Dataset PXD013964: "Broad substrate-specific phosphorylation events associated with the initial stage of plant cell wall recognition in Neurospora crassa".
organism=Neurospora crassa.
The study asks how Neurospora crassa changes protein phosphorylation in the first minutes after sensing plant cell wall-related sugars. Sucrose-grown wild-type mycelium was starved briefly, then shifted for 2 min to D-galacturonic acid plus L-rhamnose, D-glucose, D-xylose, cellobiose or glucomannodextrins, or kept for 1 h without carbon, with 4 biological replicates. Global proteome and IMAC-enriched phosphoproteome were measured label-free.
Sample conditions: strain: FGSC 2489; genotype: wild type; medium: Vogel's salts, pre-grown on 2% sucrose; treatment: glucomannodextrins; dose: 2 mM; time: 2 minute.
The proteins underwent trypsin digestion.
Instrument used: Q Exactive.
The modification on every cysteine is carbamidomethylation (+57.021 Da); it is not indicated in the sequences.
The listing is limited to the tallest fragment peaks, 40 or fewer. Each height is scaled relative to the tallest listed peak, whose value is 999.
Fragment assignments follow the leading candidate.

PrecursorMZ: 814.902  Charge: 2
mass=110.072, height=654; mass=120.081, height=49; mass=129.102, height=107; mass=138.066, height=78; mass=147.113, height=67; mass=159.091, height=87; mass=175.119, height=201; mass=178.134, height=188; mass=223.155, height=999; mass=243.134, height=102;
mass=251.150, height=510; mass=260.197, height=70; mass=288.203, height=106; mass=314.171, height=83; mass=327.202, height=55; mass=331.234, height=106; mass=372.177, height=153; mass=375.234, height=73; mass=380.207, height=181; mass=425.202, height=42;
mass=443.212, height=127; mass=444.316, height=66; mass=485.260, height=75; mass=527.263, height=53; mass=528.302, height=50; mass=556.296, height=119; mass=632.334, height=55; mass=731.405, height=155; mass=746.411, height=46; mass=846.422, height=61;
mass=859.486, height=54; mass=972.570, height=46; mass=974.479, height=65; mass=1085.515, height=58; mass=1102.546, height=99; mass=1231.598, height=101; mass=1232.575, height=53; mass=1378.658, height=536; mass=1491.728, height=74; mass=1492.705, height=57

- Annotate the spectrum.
  imm. H at 110.07, imm. F at 120.08, y1 at 175.12, a2 at 223.16, internal EL at 243.13, b2 at 251.15, y3 at 375.23, b3-H2O at 380.21, b4 at 527.26, y5 at 632.33, y6 at 731.41, y7 at 846.42, y8 at 974.48, y9-NH3 at 1085.52, y9 at 1102.55, y10 at 1231.60, y11 at 1378.66, y12 at 1491.73

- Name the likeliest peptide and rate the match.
    HIFEQQDVQELSR - 0.99